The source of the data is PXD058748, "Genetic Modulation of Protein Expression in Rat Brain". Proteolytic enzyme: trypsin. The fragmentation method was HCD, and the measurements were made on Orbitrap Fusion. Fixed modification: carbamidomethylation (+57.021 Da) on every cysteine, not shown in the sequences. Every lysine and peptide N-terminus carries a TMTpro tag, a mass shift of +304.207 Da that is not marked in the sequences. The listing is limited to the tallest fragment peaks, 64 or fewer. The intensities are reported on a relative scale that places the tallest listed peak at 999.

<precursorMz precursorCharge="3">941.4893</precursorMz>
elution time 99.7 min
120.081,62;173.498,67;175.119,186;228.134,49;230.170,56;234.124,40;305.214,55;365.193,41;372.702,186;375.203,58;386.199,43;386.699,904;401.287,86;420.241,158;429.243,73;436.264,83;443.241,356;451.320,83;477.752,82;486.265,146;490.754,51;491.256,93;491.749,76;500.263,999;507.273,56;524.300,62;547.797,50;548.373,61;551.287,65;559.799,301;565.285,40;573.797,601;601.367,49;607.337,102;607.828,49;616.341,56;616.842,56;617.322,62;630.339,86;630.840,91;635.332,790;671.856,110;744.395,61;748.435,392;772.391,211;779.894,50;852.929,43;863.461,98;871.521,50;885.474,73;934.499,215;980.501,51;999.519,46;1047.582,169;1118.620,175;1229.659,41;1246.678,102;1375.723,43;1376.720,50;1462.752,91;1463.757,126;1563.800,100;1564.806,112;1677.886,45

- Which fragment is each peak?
    175.119 y1
  401.287 y3
  601.367 y5
  748.435 y6
  863.461 y7
  934.499 y8
  1047.582 y9
  524.300 y9 2+
  1118.620 y10
  1246.678 y11
  1375.723 y12
  1462.752 y13
  1563.800 y14
  420.241 b1
  507.273 b2
  635.332 b3
  772.391 b4
  386.699 b4 2+
  885.474 b5
  443.241 b5 2+
  999.519 b6
  500.263 b6 2+
  573.797 b7 2+
  630.339 b8 2+
  852.929 b12 2+
  980.501 b15 2+
  1229.659 y11-NH3
  617.322 b3-H2O
  491.256 b6-H2O 2+
  491.749 b6-NH3 2+
  565.285 b7-NH3 2+
  671.856 b9-H2O 2+
  779.894 b11-H2O 2+
  607.337 a3
  744.395 a4
  228.134 int LN
  365.193 int HLN
  375.203 int LNF
  120.081 F immonium
  305.214 cleaved tag
  630.840 b8 2+ isotope
  1376.720 y12 isotope
  1463.757 y13 isotope
  1564.806 y14 isotope

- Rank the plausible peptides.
  - DSQHLNFLTSEQALADFAELIR	confident

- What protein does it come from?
  Lysosomal Pro-X carboxypeptidase (Prcp, D4AA31), residues 135 to 156 (other genes whose proteins hold it: 1).

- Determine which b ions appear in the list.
  b1, b2, b3, b4, b5, b6, b7, b8, b12 and b15.